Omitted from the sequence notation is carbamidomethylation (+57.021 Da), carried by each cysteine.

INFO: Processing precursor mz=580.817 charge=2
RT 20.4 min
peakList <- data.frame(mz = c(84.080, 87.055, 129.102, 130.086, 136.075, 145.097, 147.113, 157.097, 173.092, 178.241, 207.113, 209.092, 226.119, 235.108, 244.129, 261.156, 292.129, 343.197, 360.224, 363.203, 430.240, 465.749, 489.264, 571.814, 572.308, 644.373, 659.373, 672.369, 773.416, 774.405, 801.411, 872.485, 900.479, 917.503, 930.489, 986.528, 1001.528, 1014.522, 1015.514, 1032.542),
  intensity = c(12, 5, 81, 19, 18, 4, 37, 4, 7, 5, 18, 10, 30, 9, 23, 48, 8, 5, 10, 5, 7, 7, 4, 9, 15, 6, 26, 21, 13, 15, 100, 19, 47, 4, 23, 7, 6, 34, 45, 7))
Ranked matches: {"ATTRLEEVNK": "almost certain"}
Calculated mass: 1159.6197 Da; Neutral mass: 1159.619 Da
Matched peaks:
* 84.080 = immonium K-NH3
* 87.055 = immonium N
* 129.102 = y1-H2O
* 130.086 = y1-NH3
* 145.097 = a2
* 147.113 = y1
* 173.092 = b2
* 244.129 = y2-NH3
* 261.156 = y2
* 343.197 = y3-NH3
* 360.224 = y3
* 430.240 = b4
* 489.264 = y4
* 571.814 = precursor-H2O²⁺
* 572.308 = precursor-NH3²⁺
* 644.373 = a6
* 672.369 = b6
* 773.416 = a7
* 801.411 = b7
* 872.485 = a8
* 900.479 = b8
* 986.528 = a9
* 1014.522 = b9

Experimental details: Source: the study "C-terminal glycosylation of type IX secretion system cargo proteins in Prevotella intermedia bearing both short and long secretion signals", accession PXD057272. Derived from Prevotella intermedia ATCC 25611 = DSM 20706. The sample: strain: ATCC 25611; medium: brain-heart infusion and tryptic soy broth with hemin, vitamin K and cysteine; time: 24 h growth. Proteolysis was carried out with trypsin. The instrument in this experiment was Orbitrap Fusion Lumos.